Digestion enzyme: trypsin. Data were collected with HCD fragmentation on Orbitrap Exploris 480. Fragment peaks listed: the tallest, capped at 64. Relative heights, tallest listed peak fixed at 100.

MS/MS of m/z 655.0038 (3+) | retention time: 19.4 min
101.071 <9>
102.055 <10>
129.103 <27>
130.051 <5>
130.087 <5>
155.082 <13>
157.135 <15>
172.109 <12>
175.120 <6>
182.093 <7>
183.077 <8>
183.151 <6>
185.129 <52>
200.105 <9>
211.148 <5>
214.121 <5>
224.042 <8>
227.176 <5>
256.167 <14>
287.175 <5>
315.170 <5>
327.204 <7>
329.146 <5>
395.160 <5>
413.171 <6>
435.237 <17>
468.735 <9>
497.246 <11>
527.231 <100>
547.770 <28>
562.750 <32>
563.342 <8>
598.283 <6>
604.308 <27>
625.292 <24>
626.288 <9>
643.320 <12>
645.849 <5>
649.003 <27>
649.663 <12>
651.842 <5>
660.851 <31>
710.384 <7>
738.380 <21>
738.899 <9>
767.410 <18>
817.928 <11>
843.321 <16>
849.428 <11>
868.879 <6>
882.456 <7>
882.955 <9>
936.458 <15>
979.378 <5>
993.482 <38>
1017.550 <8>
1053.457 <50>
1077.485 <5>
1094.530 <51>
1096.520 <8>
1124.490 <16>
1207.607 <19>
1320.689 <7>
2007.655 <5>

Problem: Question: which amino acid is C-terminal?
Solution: R, that is, arginine.

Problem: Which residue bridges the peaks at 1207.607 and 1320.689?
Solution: The spacing comes out at 113.082. That corresponds to leucine or isoleucine (L/I), residue mass 113.084.

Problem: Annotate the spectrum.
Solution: y10 at 1094.53, y9 at 993.48, y12++ at 660.85, y10++ at 547.77, y11++ at 604.31, parent-H2O+++ at 649.00, b7-H2O at 625.29, b8-H2O at 738.38, y11 at 1207.61, y15++ at 767.41, y3 at 435.24, y8 at 936.46, a2 at 172.11, y9++ at 497.25, y16++ at 817.93, y7 at 849.43, imm E at 102.06, y14++ at 738.90, y8++ at 468.74, b2 at 200.11, y17++ 13C at 882.96, b7-NH3 at 626.29, a1 at 101.07, b2-NH3 at 183.08, y4 at 563.34, y17++ at 882.46, b2-H2O at 182.09, y12 at 1320.69, int GGVI at 327.20, y13++ at 710.38, b4-NH3 at 413.17, y1 at 175.12, int TGGV at 315.17, y12-H2O++ at 651.84, b3 at 329.15, int IL at 227.18, int GGV at 214.12

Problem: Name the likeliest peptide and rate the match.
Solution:
1) QAETGGVILTGSGNDKPYR (secure, 99%)

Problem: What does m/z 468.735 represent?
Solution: At m/z 468.735 the ion is y8++, which denotes the last 8 residues (SGNDKPYR), charge 2+.